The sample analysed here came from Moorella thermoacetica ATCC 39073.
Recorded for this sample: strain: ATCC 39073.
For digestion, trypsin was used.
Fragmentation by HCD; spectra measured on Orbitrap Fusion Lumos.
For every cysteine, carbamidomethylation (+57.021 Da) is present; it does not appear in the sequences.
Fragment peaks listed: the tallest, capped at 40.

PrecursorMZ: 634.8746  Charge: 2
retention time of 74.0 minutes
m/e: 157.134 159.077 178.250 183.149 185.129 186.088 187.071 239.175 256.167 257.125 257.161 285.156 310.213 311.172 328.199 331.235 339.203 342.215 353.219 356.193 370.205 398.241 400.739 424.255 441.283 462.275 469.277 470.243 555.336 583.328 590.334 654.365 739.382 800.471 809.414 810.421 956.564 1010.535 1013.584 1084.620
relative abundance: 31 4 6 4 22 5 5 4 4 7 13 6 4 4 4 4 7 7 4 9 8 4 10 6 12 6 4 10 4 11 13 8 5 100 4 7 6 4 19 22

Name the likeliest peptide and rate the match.
- ALAGGVPIGAMLAK (confidence 99%)

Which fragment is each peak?
a(2) 157.134; b(2) 185.129; internal AGG 186.088; b(3) 256.167; internal AGGV 285.156; internal VPI 310.213; internal GGVP 311.172; y(3) 331.235; internal PIGA 339.203; a(5) 342.215; b(5) 370.205; y(8)^2 400.739; a(6) 441.283; y(4) 462.275; b(6) 469.277; internal PIGAM 470.243; internal PIGAML 583.328; y(6) 590.334; y(8) 800.471; y(10) 956.564; y(11) 1013.584; y(12) 1084.620